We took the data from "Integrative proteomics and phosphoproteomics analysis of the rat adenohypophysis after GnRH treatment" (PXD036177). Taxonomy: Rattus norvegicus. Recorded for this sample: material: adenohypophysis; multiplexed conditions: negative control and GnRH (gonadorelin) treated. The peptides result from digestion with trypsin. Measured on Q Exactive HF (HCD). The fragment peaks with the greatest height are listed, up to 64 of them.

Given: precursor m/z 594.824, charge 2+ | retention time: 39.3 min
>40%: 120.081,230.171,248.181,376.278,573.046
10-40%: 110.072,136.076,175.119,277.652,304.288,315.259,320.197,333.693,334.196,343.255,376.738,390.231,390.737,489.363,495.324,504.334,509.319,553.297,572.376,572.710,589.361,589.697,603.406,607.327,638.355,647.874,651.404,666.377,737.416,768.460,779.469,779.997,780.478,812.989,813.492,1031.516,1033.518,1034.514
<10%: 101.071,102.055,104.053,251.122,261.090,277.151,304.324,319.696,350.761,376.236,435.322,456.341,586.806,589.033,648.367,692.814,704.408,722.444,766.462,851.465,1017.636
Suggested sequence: (tmt)-NFFVNYR - very likely
Mods: a TMT 6/10/11-plex tag on the N-terminus; Calculated monoisotopic mass: 1187.6290 Da; Measured neutral mass: 1187.633 Da
Ion assignments: 230.171 whole tag, 120.081 Imm-F, 136.076 Imm-Y, 175.119 y1, 638.355 b3, 737.416 b4, 851.465 b5